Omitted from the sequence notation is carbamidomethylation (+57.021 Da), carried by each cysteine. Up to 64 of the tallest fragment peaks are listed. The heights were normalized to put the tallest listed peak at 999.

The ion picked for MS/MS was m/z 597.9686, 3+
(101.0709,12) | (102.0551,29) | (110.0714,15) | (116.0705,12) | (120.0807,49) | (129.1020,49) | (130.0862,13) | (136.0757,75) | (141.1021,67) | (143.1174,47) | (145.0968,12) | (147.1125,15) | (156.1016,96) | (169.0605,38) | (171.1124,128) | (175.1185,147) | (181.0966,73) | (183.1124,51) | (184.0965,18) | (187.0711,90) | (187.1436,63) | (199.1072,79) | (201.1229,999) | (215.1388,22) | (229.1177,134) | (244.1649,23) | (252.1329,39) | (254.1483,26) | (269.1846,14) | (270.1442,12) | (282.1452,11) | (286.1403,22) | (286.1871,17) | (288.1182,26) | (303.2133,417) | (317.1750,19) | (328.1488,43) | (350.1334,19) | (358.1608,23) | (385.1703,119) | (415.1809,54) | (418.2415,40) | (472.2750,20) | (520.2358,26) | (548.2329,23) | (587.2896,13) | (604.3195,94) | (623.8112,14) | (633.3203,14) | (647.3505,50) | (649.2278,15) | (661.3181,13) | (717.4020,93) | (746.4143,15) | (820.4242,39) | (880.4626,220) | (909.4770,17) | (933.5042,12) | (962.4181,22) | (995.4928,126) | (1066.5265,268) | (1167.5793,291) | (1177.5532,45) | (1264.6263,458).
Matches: {"DIEGIPTADYLWDKR": "very strong"}
Formula: C81H122N20O26; Calculated monoisotopic mass: 1790.8839 Da; Explained intensity: 82%; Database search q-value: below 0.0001; Source protein: Fructose-bisphosphate aldolase class 1 (fda, A0AA87NQC8)
Annotated peaks: 175.1185 -> y1, 303.2133 -> y2, 418.2415 -> y3, 604.3195 -> y4, 717.4020 -> y5, 880.4626 -> y6, 995.4928 -> y7, 1066.5265 -> y8, 1167.5793 -> y9, 1264.6263 -> y10, 229.1177 -> b2, 358.1608 -> b3, 415.1809 -> b4, 286.1871 -> y2-NH3, 587.2896 -> y4-NH3, 623.8112 -> y10-H2O++, 201.1229 -> a2, 143.1174 -> int GI-CO, 169.0605 -> int EG-H2O, 171.1124 -> int GI, 181.0966 -> int PT-H2O, 187.0711 -> int EG, 199.1072 -> int PT, 252.1329 -> int PTA-H2O, 270.1442 -> int PTA, 288.1182 -> int TAD, 350.1334 -> int ADY, 385.1703 -> int PTAD, 548.2329 -> int PTADY, 661.3181 -> int PTADYL, 102.0551 -> E immonium, 136.0757 -> Y immonium

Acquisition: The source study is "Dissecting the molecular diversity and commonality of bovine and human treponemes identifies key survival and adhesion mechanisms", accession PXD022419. Sample details: material: cell pellet. Digestion was done with trypsin. Instrument | Q Exactive.